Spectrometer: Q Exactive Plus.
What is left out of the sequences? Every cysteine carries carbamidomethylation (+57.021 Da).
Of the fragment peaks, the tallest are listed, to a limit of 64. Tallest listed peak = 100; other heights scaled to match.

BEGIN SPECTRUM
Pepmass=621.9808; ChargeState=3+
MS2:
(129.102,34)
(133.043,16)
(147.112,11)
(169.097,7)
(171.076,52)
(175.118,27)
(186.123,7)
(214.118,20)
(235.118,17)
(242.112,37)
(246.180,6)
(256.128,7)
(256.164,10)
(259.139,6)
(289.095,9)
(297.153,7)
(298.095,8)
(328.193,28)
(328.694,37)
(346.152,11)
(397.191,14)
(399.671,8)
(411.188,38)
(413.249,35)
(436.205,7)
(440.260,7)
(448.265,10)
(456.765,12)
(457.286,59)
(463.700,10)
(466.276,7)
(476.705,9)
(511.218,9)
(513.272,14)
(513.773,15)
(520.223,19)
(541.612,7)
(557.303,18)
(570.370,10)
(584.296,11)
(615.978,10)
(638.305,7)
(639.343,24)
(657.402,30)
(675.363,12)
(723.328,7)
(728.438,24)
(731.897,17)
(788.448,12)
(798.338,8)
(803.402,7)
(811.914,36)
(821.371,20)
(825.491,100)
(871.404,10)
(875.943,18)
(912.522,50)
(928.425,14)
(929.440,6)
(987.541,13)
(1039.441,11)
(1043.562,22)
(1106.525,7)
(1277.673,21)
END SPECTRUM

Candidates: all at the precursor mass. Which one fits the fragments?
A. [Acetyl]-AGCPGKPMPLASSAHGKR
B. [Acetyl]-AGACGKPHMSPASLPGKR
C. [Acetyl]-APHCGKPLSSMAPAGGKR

B fits best. A count of matched b and y ions gives 4 for A, 22 for B and 3 for C.

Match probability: 99%
Assigned peaks: 133.043: immonium C(cam), 169.097: internal-PA, 171.076: b2, 175.118: y1, 186.123: internal-GK, 214.118: a3, 235.118: internal-PH, 242.112: b3, 256.128: internal-SPA, 289.095: internal-GAC, 346.152: internal-CGK, 411.188: b8(2+), 413.249: y8(2+), 440.260: y4-NH3, 456.765: y9(2+), 457.286: y4, 476.705: b9(2+), 511.218: b10-H2O(2+), 513.773: y10-NH3(2+), 520.223: b10(2+), 541.612: y15(3+), 570.370: y5, 584.296: y17(3+), 615.978: parent-H2O(3+), 639.343: y12(2+), 657.402: y6, 728.438: y7, 731.897: y14(2+), 803.402: y15-NH3(2+), 811.914: y15(2+), 821.371: b8, 825.491: y8, 875.943: y17(2+), 912.522: y9, 1039.441: b10, 1043.562: y10, 1277.673: y12